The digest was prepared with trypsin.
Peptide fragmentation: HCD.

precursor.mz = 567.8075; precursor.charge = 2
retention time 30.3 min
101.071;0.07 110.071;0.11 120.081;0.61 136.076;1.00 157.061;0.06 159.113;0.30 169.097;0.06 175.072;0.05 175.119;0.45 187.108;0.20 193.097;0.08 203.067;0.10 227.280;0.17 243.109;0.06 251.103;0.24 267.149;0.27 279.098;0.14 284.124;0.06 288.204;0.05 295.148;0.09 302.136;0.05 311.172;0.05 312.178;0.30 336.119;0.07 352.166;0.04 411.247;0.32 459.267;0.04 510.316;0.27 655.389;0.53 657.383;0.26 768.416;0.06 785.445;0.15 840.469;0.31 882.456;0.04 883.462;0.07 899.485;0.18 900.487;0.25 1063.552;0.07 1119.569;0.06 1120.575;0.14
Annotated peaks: y(1)+ +R (175.119), y(4)+ +NVA (459.267), y(6)+ +PV (655.389), y(8)+ +GQ (840.469), b(3)+ +FFG (352.166), a(2)+ (267.149), internal PVN (311.172), immonium Q (101.071), immonium F (120.081)
Best hit: FFGQPVNVAR
Reliability: very high
Mods: none
Formula: C53H79N15O13
Theoretical neutral mass: 1133.5982 Da
Intensity explained: 32%
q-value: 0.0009
Neutral mass: 1133.600 Da
Peptide ends: one end was not made by the enzyme
Stretches of unproven order: P5-V6, N7-A9